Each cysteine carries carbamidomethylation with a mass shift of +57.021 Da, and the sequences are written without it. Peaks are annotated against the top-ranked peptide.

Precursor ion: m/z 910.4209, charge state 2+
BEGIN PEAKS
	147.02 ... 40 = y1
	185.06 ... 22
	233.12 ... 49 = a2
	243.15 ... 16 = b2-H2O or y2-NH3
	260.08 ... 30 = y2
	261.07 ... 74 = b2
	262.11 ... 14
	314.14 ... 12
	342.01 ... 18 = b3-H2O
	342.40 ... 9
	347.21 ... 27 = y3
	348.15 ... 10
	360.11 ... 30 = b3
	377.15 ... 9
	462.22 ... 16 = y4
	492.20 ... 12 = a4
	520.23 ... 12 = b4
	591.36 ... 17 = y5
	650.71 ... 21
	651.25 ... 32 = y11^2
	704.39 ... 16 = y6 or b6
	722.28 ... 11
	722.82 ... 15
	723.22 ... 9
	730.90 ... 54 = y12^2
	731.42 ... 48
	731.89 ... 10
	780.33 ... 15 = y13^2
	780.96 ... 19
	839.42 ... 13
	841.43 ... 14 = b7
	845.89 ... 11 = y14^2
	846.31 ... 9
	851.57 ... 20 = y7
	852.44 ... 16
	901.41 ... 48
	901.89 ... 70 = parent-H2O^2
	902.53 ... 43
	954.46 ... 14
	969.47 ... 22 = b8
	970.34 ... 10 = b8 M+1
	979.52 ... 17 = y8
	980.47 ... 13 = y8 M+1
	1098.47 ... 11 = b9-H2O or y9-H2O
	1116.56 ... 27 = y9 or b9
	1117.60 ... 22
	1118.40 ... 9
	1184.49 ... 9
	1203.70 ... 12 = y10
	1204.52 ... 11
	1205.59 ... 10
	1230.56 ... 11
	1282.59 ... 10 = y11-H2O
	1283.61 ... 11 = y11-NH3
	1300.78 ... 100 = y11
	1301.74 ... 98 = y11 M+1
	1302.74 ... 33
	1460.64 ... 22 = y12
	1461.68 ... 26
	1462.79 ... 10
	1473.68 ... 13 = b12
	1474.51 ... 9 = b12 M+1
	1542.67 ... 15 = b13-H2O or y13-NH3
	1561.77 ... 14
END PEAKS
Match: EMVCPSHQFLEDSIK
Est. probability: 99%
Mods: only the fixed ones
Theoretical neutral mass: 1818.8281 Da
Precursor error: -0.4 ppm
Explained intensity: 65%
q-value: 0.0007
Residues whose order the peaks leave open: S6-H7, F9-L10

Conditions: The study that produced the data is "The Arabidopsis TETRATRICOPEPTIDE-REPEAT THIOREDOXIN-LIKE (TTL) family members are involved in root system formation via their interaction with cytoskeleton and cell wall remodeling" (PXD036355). organism=Arabidopsis thaliana. Two-week-old seedlings expressing TTL3-GFP or free GFP; anti-GFP microbead immunoprecipitation, SDC elution, reduction/alkylation, SP3 digestion, C18 stage-tip desalting; 50 cm PepMap C18 nanoLC on Orbitrap Fusion with CID and HCD ion-trap MS/MS. Conditions of this sample: material: seedlings (2-week-old); extract: anti-GFP immunoprecipitate. Digest: trypsin. Which instrument? Orbitrap Fusion. Low-resolution MS/MS; allow 0.5 m/z on fragment masses.